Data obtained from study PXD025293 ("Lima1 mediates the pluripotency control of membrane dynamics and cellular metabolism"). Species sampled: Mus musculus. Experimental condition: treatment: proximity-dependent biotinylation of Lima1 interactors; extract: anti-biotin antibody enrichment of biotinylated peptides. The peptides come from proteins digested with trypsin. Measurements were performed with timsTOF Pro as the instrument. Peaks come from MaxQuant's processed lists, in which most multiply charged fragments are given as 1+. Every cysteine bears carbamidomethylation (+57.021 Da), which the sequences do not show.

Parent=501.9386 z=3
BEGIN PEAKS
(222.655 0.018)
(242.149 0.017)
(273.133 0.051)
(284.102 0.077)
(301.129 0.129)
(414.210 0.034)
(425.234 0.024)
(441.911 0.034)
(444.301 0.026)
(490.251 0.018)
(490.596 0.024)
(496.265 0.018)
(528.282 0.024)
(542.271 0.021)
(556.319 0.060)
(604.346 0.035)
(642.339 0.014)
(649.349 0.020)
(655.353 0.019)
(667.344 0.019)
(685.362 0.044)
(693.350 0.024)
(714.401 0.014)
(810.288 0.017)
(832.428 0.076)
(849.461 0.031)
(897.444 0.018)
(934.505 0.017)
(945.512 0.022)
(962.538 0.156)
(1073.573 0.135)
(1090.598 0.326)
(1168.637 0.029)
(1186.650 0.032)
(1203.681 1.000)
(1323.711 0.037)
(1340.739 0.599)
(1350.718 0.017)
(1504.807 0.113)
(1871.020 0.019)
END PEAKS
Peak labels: y3++ 222.655, int LQ 242.149, a2+ 273.133, b2+ 301.129, b3+ 414.210, y6++ 425.234, y3+ 444.301, precursor-NH3+++ 496.265, b4+ 542.271, y4-NH3+ 556.319, b5+ 655.353, y5-NH3+ 685.362, y6-NH3+ 832.428, y6+ 849.461, y7-NH3+ 945.512, y7+ 962.538, y8-NH3+ 1073.573, y8+ 1090.598, y9-NH3+ 1186.650, y9+ 1203.681, y10-NH3+ 1323.711, y10+ 1340.739
Best match: YHLQLFEELRR
Est. probability: 99%
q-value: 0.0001
Protein: Pyruvate kinase PKM (Pkm, P52480)
Position in protein: 390-400
Organism: Mus musculus
Observed mass: 1502.794 Da
Cleavage: one end was not made by the enzyme